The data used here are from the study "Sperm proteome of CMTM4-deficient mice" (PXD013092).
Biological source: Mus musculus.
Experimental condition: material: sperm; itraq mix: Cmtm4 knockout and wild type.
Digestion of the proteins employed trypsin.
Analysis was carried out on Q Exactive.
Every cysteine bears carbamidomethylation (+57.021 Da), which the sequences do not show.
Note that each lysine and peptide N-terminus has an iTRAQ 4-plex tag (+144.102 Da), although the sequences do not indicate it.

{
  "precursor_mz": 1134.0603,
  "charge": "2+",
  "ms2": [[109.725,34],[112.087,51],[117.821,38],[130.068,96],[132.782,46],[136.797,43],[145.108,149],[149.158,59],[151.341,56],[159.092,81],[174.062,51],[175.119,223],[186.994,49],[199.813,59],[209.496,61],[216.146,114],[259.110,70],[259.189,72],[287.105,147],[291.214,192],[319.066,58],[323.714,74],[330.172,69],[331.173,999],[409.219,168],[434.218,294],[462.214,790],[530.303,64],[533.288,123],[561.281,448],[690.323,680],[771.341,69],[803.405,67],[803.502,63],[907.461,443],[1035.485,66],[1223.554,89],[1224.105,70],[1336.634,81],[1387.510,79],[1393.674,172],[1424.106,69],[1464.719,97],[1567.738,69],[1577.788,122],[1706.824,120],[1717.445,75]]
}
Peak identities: 175.119 is y1+, 409.219 is y3+, 907.461 is y7+, 1223.554 is y10+, 1336.634 is y11+, 1393.674 is y12+, 1464.719 is y13+, 1577.788 is y14+, 1706.824 is y15+, 216.146 is b1+, 331.173 is b2+, 462.214 is b3+, 561.281 is b4+, 690.323 is b5+, 803.405 is b6+, 434.218 is a3+, 533.288 is a4+, 112.087 is Imm-R-NH3, 145.108 is whole tag
Possible identities: {"ADMVEIAGLNSDLQQEYAR": 0.99}
Chemical formula: C93[13C]3H155N26[15N]O34S
Theoretical neutral mass: 2266.1021 Da
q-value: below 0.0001
Protein match: Cilia- and flagella-associated protein 57 (Cfap57, Q9D180)
Location: 1084-1102
Species: Mus musculus
Precursor neutral mass: 2266.106 Da